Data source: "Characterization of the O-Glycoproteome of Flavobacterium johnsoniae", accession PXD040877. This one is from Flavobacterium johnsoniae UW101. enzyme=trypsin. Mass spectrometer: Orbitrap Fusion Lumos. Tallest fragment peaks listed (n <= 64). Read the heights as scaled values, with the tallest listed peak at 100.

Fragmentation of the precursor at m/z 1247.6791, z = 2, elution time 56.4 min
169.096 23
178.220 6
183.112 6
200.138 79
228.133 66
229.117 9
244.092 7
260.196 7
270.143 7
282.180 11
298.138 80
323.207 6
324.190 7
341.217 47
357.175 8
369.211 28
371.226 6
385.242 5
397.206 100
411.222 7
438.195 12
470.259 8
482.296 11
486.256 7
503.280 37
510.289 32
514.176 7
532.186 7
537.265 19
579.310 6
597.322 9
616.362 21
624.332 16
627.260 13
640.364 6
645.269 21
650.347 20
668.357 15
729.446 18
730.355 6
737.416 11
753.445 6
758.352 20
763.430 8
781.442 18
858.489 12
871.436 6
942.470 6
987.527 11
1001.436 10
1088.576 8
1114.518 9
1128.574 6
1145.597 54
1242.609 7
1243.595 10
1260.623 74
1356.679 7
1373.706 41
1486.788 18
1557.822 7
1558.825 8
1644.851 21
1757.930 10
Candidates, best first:
1. NLIPAEVISAIIN[Deamidated]GTEELINELK 99%
Elemental formula: C111H188N26O38 | Calculated monoisotopic mass: 2493.3578 Da | Intensity explained: 76% | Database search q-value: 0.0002 | From protein: Phosphoribosylformylglycinamidine cyclo-ligase (Fjoh_2353, A5FHD4) | Location: 115-137 | Organism: Flavobacterium johnsoniae | Residues whose order the peaks leave open: N1-L2, P4-V7, N20-E21, L22-K23
Matched peaks: int(PA) 169.10 | a2 200.14 | b2 228.13 | int(EV) 229.12 | int(NE) 244.09 | y2 260.20 | int(IPA) 282.18 | int(PAE) 298.14 | b3-H2O 323.21 | b3-NH3 324.19 | b3 341.22 | int(INE) 357.18 | y3-H2O 371.23 | int(ISAI) 385.24 | int(PAEV) 397.21 | int(IPAE) 411.22 | int(ELIN) 470.26 | y4-NH3 486.26 | y4 503.28 | int(PAEVI) 510.29 | int(PAEVIS) 597.32 | y5 616.36 | y6 729.45 | b7 737.42 | y7 858.49 | y8 987.53 | y9 1088.58 | y10-NH3 1128.57 | y10 1145.60 | y11-H2O 1242.61 | y11-NH3 1243.60 | y11 1260.62 | y12-NH3 1356.68 | y12 1373.71 | y13 1486.79 | y14 1557.82 | y14 isotope 1558.83 | y15 1644.85 | y16 1757.93